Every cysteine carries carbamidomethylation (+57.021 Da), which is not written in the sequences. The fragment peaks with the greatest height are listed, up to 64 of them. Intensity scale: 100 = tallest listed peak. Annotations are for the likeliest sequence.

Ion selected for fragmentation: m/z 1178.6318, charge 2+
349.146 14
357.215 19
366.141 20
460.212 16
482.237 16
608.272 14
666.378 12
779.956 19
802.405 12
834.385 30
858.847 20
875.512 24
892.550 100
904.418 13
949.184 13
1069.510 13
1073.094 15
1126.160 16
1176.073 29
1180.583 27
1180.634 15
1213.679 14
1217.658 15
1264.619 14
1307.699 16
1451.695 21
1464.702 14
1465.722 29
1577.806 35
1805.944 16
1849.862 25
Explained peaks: y7 = 834.385 | y13 = 1464.702 | y14 +L = 1577.806 | b6 = 666.378 | b8 +IL = 892.550 | b8-17 = 875.512
Best match: NVPELIILPVYSALPSEMQSR
Confidence: 0.60
Not ruled out: anything else, 0.40

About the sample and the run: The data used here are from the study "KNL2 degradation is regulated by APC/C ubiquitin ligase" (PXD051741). Sampled organism(s): Arabidopsis thaliana. Experimental condition: extract: IgG bead affinity purification, in-gel tryptic digest. Protease for the digest: trypsin. Instrument used: maXis.